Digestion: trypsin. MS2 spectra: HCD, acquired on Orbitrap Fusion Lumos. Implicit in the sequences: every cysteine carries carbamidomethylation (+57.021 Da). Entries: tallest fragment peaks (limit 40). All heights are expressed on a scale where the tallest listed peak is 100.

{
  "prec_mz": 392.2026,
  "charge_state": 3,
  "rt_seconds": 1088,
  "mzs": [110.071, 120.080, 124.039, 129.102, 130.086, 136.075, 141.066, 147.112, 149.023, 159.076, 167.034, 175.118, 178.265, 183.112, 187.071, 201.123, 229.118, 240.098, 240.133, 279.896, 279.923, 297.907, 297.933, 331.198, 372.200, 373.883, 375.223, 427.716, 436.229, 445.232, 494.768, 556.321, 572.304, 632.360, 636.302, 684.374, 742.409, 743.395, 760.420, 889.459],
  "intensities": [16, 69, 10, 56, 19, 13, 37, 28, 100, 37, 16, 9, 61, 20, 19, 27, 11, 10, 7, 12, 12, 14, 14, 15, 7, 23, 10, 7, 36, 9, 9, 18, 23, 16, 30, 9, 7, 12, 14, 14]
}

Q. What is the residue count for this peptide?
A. 10 residues long.

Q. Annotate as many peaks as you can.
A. 147.112 = y1 +K; 375.223 = y3 +LD; 632.360 = y5 +EK; 760.420 = y6 +Q; 889.459 = y7 +E; 445.232 = y7^2; 494.768 = y8^2 +V; 187.071 = b2 +GE; 129.102 = y1-18; 130.086 = y1-17; 742.409 = y6-18; 743.395 = y6-17; 372.200 = y6-17^2; 436.229 = y7-18^2; 159.076 = a2

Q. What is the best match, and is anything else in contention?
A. GEVEQEKLDK, probability 99%

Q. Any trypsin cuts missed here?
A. Missed after K7; count 1.

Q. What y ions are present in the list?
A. y1, y3, y5, y6, y7 and y8.

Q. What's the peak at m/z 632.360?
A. The peak at m/z 632.360 is the ion y5, which here means the last 5 residues (EKLDK), charge 1+.